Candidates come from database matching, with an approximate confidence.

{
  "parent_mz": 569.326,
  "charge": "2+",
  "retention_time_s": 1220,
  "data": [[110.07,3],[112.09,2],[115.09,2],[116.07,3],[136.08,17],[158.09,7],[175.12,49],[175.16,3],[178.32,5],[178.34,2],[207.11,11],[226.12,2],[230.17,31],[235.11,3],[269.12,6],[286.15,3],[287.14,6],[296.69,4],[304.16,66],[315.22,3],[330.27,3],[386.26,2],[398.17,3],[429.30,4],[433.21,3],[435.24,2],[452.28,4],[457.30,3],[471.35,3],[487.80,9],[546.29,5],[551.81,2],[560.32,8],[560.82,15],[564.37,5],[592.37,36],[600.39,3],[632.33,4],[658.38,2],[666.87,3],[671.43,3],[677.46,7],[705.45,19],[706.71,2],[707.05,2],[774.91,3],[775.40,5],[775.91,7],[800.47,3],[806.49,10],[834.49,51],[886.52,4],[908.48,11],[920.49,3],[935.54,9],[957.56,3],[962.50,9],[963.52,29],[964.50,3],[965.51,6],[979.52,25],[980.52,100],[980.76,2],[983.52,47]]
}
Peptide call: YAK(tmt)LEER
Estimated probability: 0.99
Modified residues: a TMT 6/10/11-plex tag on K3
Protein match: Zinc finger Ran-binding domain-containing protein 2 (ZRANB2, O95218)
Observed mass: 1136.637 Da
Labelled peaks: 175.12 y1 | 304.16 y2 | 433.21 y3 | 546.29 y4 | 452.28 y5²⁺ | 487.80 y6²⁺ | 235.11 b2 | 592.37 b3 | 705.45 b4 | 834.49 b5 | 158.09 y1-NH3 | 286.15 y2-H2O | 287.14 y2-NH3 | 886.52 y5-NH3 | 957.56 y6-NH3 | 207.11 a2 | 564.37 a3 | 677.46 a4 | 806.49 a5 | 560.32 precursor-H2O²⁺ | 560.82 precursor-NH3²⁺ | 429.30 internal AK(tmt) | 471.35 internal K(tmt)L | 600.39 internal K(tmt)LE | 671.43 internal AK(tmt)LE | 112.09 immonium R-NH3 | 136.08 immonium Y | 230.17 intact tag

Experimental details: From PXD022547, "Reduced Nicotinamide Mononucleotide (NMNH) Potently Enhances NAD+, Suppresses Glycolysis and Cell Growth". Sample organism: Homo sapiens. Conditions of this sample: material: cultured cells. The digesting enzyme was trypsin. Note that the data were acquired on Orbitrap Fusion Lumos with HCD fragmentation.